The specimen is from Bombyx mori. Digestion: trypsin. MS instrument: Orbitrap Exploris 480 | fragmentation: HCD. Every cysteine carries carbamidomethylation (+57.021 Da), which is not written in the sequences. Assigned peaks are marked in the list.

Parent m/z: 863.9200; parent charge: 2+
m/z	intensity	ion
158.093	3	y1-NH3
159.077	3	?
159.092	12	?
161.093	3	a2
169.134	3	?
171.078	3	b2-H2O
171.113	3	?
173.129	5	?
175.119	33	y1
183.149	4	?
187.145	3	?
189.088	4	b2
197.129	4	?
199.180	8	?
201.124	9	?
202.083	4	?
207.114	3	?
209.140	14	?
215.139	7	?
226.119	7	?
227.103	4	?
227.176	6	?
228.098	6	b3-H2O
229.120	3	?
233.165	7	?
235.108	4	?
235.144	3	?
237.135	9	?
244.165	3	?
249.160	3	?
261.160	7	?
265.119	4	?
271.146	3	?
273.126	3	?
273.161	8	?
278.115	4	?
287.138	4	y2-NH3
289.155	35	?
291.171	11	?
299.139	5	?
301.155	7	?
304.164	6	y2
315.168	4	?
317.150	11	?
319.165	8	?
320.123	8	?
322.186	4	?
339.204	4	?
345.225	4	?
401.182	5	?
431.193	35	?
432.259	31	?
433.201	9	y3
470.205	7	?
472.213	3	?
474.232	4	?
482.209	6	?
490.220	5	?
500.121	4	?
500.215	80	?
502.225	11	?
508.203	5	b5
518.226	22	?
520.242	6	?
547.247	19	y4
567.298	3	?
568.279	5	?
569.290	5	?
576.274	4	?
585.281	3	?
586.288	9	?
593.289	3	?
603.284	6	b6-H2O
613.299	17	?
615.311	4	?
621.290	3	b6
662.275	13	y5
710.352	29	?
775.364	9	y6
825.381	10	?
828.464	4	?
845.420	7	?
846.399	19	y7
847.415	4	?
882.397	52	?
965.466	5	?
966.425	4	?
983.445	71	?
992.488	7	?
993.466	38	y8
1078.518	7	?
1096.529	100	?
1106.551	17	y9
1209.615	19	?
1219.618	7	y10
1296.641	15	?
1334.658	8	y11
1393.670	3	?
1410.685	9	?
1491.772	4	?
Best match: STGFDLIFALN(+0.98)NEER
Estimated confidence: 98%
Modifications: deamidation on N11 | Chemical formula: C76H115N19O27 | Precursor error: +2.6 ppm | Matched intensity: 20% | Source protein: Heparanase (A0A8R1WL61) | Location: 118-132 | Measured neutral mass: 1725.825 Da | Residues the ladder does not order: S1-T2, G3-F4